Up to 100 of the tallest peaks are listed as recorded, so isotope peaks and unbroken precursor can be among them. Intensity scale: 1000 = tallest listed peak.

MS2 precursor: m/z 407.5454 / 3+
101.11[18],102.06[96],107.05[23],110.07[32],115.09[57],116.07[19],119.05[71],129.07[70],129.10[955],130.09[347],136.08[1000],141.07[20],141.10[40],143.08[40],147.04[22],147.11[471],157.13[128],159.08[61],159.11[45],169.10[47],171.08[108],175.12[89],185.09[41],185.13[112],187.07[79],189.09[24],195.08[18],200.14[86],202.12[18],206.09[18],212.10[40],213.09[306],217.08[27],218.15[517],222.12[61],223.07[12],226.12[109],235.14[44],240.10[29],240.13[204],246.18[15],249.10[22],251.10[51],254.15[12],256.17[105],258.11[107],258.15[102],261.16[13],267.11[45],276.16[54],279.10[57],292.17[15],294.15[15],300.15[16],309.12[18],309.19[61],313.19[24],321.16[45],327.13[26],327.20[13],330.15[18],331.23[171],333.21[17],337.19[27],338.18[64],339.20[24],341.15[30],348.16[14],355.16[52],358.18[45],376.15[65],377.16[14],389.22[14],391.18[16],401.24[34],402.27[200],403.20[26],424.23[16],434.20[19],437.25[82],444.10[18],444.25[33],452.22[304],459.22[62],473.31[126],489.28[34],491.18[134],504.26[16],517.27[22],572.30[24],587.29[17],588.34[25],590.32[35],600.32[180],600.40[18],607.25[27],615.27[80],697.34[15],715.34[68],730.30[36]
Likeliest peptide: EKPDYDAALAK
Confidence in the match: 0.99
Also possible: none close
Modified residues: none | Calculated mass: 1219.6085 Da | Error: +4.8 ppm | Bond coverage: 7 of 10 | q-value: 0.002 | Order taken from the database: E1-K2, P3-Y5
Annotated peaks: 147.11 y1, 218.15 y2, 331.23 y3, 402.27 y4, 473.31 y5, 588.34 y6, 258.15 b2, 129.10 y1-H2O, 130.09 y1-NH3, 200.14 y2-H2O, 240.13 b2-H2O, 337.19 b3-H2O, 169.10 b3-H2O++, 452.22 b4-H2O, 615.27 b5-H2O, 730.30 b6-H2O, 102.06 a1, 327.20 a3, 115.09 internal AA-CO, 143.08 internal AA, 157.13 internal AL-CO, 159.08 internal DA-CO, 185.09 internal PD-CO, 185.13 internal AL, 187.07 internal DA, 213.09 internal PD, 251.10 internal DY-CO, 256.17 internal AAL, 258.11 internal DAA, 279.10 internal DY, 376.15 internal PDY, 491.18 internal PDYD, 101.11 K immonium, 136.08 Y immonium, 377.16 internal PDY isotope
Looks chimeric with: KYPAGLEQSVK, charge 3, m/z 407.23; its peaks: 246.18 y2, 292.17 b2, 333.21 y3, 389.22 b3, 517.27 b5, 590.32 y5

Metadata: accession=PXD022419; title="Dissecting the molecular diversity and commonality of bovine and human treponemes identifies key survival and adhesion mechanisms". The sample was digested using trypsin. The mass spectrometer was Q Exactive.